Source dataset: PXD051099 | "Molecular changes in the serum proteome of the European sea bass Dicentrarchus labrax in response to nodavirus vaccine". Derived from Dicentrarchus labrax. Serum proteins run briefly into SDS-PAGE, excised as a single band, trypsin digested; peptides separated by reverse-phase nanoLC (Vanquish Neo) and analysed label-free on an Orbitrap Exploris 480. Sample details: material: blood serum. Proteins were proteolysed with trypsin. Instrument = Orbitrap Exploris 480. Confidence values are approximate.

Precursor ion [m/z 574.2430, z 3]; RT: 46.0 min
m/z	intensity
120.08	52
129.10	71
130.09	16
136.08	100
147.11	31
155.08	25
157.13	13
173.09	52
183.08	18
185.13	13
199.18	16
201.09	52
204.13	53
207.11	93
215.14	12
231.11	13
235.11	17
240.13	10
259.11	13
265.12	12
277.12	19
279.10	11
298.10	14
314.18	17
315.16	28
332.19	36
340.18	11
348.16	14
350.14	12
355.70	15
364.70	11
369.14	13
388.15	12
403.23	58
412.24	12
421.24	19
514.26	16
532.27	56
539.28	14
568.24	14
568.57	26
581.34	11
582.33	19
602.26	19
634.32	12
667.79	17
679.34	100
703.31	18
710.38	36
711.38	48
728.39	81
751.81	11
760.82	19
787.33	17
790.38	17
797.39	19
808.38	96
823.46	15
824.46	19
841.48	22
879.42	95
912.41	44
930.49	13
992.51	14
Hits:
  EADAMAVDGGQVYTAGK with a calcium ion in place of two protons (+37.947 Da) (unlocalised): low
Annotation:
120.08	52	?
129.10	71	y1-18
130.09	16	y1-17
136.08	100	immonium Y
147.11	31	y1
155.08	25	?
157.13	13	?
173.09	52	a2
183.08	18	b2-18
185.13	13	?
199.18	16	?
201.09	52	b2
204.13	53	y2
207.11	93	?
215.14	12	?
231.11	13	?
235.11	17	?
240.13	10	?
259.11	13	?
265.12	12	?
277.12	19	?
279.10	11	?
298.10	14	b3-18
314.18	17	?
315.16	28	?
332.19	36	?
340.18	11	?
348.16	14	?
350.14	12	?
355.70	15	?
364.70	11	?
369.14	13	b4-18
388.15	12	?
403.23	58	?
412.24	12	?
421.24	19	?
514.26	16	?
532.27	56	?
539.28	14	y5
568.24	14	precursor-18(3+)
568.57	26	precursor-18(3+) M+1
581.34	11	?
582.33	19	?
602.26	19	y12(2+)
634.32	12	?
667.79	17	y13(2+)
679.34	100	?
703.31	18	y14(2+)
710.38	36	?
711.38	48	?
728.39	81	?
751.81	11	y15-18(2+)
760.82	19	y15(2+)
787.33	17	y16-18(2+)
790.38	17	?
797.39	19	?
808.38	96	?
823.46	15	?
824.46	19	?
841.48	22	?
879.42	95	?
912.41	44	?
930.49	13	?
992.51	14	?